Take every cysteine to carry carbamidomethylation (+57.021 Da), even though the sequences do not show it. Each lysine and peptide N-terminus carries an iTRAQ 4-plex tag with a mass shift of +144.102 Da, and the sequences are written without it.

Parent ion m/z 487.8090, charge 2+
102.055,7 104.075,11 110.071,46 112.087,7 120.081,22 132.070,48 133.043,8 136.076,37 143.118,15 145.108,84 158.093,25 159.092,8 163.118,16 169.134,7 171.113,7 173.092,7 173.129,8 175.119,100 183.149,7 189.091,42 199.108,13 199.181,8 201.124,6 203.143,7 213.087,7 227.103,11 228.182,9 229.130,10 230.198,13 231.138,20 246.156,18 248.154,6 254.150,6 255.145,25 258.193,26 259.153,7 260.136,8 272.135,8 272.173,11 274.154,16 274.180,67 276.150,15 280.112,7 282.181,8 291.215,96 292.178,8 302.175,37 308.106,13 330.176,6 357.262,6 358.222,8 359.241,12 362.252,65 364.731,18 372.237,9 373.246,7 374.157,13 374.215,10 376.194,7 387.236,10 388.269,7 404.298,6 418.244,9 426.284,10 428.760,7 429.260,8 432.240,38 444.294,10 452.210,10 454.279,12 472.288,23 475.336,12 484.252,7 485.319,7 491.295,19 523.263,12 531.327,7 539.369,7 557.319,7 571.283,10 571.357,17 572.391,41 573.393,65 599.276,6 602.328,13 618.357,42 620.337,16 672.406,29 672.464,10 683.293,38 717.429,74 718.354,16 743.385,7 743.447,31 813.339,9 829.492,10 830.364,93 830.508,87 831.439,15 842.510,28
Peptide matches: {"IVSIATAR": 0.99}
PTMs: only the fixed ones; Cleavages seen: 6 of 7; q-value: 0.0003; Protein: Mucin-2 (Muc5b, E9Q5I3); Residues: 2837-2844; Protein's organism: Mus musculus; Observed mass: 973.603 Da; Order not fixed by the main ion series: A5-T6
Explained peaks: 175.119 is y1+, 246.156 is y2+, 418.244 is y4+, 531.327 is y5+, 618.357 is y6+, 717.429 is y7+, 258.193 is b1+, 357.262 is b2+, 444.294 is b3+, 158.093 is y1-NH3+, 229.130 is y2-NH3+, 330.176 is y3-NH3+, 426.284 is b3-H2O+, 539.369 is b4-H2O+, 230.198 is a1+, 112.087 is Imm-R-NH3, 145.108 is tag ion

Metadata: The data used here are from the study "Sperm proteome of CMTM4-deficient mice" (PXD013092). The sample comes from Mus musculus. Conditions of this sample: material: sperm; itraq mix: Cmtm4 knockout and wild type. The digestion used trypsin. MS used: Q Exactive.